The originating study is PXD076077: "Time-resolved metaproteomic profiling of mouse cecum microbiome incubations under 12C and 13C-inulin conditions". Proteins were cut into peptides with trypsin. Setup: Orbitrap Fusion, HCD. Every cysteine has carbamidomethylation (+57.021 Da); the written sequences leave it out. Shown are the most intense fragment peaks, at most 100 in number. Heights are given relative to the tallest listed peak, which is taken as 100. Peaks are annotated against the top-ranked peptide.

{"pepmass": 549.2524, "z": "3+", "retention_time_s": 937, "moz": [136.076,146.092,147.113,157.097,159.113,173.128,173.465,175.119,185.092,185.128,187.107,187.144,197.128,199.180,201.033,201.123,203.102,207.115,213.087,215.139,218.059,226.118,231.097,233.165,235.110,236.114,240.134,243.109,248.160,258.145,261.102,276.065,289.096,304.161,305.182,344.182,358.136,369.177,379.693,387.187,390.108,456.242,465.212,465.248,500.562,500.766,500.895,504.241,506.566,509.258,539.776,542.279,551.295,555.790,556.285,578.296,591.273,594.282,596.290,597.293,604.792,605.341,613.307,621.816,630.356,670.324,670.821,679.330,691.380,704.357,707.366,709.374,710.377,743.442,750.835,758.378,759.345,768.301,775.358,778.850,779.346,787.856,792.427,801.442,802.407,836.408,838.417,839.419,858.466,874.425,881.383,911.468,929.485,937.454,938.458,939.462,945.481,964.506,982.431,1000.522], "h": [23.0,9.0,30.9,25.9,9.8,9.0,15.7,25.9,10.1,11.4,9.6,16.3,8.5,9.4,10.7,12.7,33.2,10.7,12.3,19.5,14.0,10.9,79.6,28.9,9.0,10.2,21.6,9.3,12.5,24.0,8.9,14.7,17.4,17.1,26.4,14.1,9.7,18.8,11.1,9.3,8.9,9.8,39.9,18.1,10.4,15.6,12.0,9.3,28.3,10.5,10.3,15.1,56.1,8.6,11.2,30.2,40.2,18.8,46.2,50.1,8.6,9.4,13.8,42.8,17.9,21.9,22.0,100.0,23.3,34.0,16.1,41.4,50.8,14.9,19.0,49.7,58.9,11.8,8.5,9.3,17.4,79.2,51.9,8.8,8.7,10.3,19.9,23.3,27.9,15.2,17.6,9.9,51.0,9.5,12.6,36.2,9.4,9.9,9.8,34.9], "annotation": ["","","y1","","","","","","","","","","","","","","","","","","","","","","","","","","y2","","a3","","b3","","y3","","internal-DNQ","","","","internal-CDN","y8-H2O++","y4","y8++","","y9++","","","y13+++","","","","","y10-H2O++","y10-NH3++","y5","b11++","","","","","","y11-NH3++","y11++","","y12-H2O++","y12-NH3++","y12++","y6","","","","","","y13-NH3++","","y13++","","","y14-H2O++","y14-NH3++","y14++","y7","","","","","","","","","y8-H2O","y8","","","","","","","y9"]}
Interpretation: AGCDNQAHTLLCGTK
Confidence in the match: 99%
PTMs: only the fixed ones; Monoisotopic mass: 1644.7348 Da; Error: +0.3 ppm; Matched intensity: 40%; Backbone bonds with an ion: 13 of 14; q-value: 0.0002; Measured neutral mass: 1644.735 Da; Residues whose order the peaks leave open: N5-Q6